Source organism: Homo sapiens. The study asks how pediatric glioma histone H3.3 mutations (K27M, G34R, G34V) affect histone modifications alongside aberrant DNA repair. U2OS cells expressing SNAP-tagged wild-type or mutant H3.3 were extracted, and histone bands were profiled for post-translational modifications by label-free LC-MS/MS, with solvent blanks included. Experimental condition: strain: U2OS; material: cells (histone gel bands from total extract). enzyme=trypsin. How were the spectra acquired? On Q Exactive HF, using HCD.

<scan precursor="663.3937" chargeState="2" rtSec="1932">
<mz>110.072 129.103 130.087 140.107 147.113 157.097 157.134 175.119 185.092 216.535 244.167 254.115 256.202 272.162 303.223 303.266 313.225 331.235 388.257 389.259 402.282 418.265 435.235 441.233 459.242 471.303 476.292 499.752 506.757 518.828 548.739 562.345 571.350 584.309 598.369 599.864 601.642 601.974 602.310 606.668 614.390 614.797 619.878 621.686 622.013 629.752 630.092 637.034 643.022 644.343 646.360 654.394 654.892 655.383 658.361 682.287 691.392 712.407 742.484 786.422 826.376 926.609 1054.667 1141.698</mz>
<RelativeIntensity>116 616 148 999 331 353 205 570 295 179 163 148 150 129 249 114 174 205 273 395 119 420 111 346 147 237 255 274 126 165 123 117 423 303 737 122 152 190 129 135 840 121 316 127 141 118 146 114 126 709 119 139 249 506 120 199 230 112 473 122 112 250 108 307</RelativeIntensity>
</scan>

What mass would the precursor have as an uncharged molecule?
1324.773 Da; that is (m/z − 1.00728) times 2.

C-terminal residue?
Lysine, K.

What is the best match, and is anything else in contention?
1. SPSQK(+56.03)KPVSK(+56.03)K - 0.90

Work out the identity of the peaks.
147.113 (y1), 331.235 (y2), 418.265 (y3), 614.390 (y5), 742.484 (y6), 926.609 (y7), 1054.667 (y8), 1141.698 (y9), 571.350 (y9(2+)), 619.878 (y10(2+)), 185.092 (b2), 584.309 (b5), 712.407 (b6), 129.103 (y1-18), 130.087 (y1-17), 313.225 (y2-18), 518.828 (y8-18(2+)), 562.345 (y9-18(2+)), 254.115 (b3-18), 157.097 (a2), 654.394 (precursor-18(2+)), 654.892 (precursor-17(2+))

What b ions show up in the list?
b2, b5 and b6.

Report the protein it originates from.
Core histone macro-H2A.1 (MACROH2A1, O75367), residues 138 to 148.

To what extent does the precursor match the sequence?
The calculated m/z equals 663.3930; accordingly, the error equals +1.1 ppm.